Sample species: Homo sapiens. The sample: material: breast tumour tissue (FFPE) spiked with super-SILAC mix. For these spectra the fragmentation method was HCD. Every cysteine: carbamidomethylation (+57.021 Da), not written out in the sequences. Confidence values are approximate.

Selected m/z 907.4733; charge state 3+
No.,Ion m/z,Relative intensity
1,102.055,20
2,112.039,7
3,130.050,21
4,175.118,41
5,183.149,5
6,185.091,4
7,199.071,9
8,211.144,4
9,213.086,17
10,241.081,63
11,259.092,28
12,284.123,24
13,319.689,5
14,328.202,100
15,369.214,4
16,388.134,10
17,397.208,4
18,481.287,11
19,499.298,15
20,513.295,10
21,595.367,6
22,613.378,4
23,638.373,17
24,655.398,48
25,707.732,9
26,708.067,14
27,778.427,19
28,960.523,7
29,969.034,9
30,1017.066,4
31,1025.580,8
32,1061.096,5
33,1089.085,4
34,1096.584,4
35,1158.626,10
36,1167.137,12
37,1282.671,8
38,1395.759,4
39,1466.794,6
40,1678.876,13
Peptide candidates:
1. [Acetyl]-SEEPDALSVVNQLRDLAADPLNRR, probability 90%
Mods: acetylation on the N-terminus
Calculated mass: 2719.3889 Da
Explained intensity: 83%
Bonds covered: 8 of 23
Taxon: Homo sapiens
Precursor neutral mass: 2719.398 Da
Marked peaks: y1 175.118; y5 655.398; y5 2+ 328.202; y9 1025.580; y9 2+ 513.295; y17 2+ 969.034; y19 2+ 1061.096; y21 2+ 1167.137; y21 3+ 778.427; b1 130.050; b2 259.092; b3 388.134; y5-NH3 638.373; y5-NH3 2+ 319.689; y17-NH3 2+ 960.523; y18-NH3 2+ 1017.066; y21-NH3 2+ 1158.626; b2-H2O 241.081; a1 102.055; internal PL-CO 183.149; internal PD-CO 185.091; internal PL 211.144; internal PD 213.086; internal PDA 284.123; internal PDAL 397.208; internal PLNR 481.287